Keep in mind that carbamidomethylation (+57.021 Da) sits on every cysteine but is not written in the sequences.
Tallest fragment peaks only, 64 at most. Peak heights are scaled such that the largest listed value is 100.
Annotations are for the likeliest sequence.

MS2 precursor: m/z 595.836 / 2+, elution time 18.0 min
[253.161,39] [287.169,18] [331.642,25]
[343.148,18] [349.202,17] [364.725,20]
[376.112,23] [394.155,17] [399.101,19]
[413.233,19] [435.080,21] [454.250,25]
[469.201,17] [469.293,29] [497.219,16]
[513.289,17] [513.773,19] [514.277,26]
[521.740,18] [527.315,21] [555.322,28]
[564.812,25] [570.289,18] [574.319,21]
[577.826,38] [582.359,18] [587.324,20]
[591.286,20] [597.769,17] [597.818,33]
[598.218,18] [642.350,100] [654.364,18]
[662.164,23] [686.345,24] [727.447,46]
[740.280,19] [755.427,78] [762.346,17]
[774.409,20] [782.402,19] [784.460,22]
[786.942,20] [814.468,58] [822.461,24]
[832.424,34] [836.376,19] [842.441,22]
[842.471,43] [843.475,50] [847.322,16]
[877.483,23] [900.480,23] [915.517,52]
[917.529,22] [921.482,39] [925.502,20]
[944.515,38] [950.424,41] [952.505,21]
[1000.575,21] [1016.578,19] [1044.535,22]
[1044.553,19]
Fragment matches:
349.202: y3
921.482: y9
555.322: b5
642.350: b6
755.427: b7
842.471: b8
1044.553: b10
253.161: b2-NH3
413.233: b8-NH3²⁺
925.502: b9-H2O
513.773: b10-H2O²⁺
514.277: b10-NH3²⁺
814.468: a8
587.324: precursor-NH3²⁺
Proposed peptide: LRPTSSISTTK
Confidence: firm
Formula: C50H91N15O18; Bond coverage: 6 of 10; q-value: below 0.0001; Peptide ends: one end was not made by the enzyme; Order taken from the database: L1-R2, P3-S5

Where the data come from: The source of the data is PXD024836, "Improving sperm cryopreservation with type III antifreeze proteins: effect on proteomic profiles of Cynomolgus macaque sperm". Conditions of this sample: organism: Macaca fascicularis; material: sperm. Peptides were produced with trypsin as the protease. The instrument used was timsTOF Pro.